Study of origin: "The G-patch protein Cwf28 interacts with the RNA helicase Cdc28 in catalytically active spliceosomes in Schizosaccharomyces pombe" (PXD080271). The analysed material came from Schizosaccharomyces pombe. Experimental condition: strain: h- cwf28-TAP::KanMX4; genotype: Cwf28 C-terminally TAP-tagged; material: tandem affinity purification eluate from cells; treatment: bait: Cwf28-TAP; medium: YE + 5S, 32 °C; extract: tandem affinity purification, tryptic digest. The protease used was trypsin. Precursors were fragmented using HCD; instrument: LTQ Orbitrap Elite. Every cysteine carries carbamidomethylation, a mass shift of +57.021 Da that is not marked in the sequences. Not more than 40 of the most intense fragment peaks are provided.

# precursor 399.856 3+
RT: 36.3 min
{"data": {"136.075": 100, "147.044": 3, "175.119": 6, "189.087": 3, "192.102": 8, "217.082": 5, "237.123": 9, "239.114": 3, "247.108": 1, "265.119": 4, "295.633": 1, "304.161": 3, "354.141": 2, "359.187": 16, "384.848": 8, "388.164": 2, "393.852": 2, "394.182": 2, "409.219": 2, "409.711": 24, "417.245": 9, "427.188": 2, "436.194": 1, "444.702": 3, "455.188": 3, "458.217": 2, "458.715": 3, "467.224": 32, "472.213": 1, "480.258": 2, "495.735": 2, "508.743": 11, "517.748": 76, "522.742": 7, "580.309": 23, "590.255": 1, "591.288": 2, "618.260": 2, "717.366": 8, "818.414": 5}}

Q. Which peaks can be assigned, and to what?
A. 175.119 y1; 304.161 y2; 417.245 y3; 580.309 y4; 717.366 y5; 359.187 y5 2+; 818.414 y6; 409.711 y6 2+; 467.224 y7 2+; 517.748 y8 2+; 265.119 b2; 458.217 y7-H2O 2+; 458.715 y7-NH3 2+; 508.743 y8-H2O 2+; 247.108 b2-H2O; 237.123 a2; 393.852 parent-H2O 3+; 394.182 parent-NH3 3+; 189.087 int(TD-CO); 217.082 int(TD); 239.114 int(TH); 354.141 int(DTH); 455.188 int(TDTH); 136.075 Y immonium

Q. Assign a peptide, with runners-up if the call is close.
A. YTDTHYLER (confidence 99%)

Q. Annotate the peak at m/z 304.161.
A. Ion y2 is the peak at m/z 304.161: the last 2 residues (ER), charge 1+.

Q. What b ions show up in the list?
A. b2.

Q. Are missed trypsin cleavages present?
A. No, none.

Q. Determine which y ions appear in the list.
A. y1, y2, y3, y4, y5, y6, y7 and y8.